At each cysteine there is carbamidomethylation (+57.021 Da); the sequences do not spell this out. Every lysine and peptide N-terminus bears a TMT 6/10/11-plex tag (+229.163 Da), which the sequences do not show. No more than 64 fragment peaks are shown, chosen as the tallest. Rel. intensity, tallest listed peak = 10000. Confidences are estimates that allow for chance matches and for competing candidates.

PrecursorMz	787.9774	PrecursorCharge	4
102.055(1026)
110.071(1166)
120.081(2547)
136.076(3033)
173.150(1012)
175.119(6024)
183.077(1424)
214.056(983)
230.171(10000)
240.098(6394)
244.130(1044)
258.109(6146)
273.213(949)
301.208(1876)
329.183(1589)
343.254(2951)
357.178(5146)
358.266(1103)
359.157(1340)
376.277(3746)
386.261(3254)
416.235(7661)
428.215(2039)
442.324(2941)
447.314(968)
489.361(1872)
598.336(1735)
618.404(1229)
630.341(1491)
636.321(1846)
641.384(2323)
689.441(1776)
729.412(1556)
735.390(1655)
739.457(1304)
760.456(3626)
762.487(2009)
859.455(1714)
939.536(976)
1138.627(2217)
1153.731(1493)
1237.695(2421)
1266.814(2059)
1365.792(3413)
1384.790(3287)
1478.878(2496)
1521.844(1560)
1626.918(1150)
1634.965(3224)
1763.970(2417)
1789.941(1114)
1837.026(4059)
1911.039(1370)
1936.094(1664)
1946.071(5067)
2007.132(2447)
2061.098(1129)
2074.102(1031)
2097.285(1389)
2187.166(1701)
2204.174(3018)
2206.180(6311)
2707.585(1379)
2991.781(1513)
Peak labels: 175.119 = y1 +R; 1153.731 = y9; 1266.814 = y10 +L; 2097.285 = y16; 2707.585 = y22; 343.254 = b1 +L; 442.324 = b2 +V; 739.457 = b5 +PEA; 939.536 = b7 +AE; 102.055 = imm E; 230.171 = tag ion
Putative peptide: LVPEAAEITASVKDLPGLKTPVGR
Confidence: 90%
Mods: only the fixed ones
Chemical formula: C134[13C]12H249N32[15N]3O40
Cleavages seen: 8 of 23
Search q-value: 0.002
Observed mass: 3147.880 Da
Order not fixed by the main ion series: P3-A5, A6-E7, T9-D14, P16-G23

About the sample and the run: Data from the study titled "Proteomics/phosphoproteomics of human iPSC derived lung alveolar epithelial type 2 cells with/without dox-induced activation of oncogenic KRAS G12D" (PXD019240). The sample originates from Homo sapiens. Recorded for this sample: strain: iPSC line with NKX2-1 GFP and SFTPC tdTomato reporters; material: iPSC-derived alveolar epithelial type 2 cells; genotype: doxycycline-inducible KRAS G12D in AAVS1; extract: whole proteome; tmt mix: doxycycline vs vehicle. The proteins were cleaved with trypsin. Which instrument? Q Exactive HF-X. Fragment m/z values are singly charged equivalents where a charge could be assigned, and as recorded otherwise.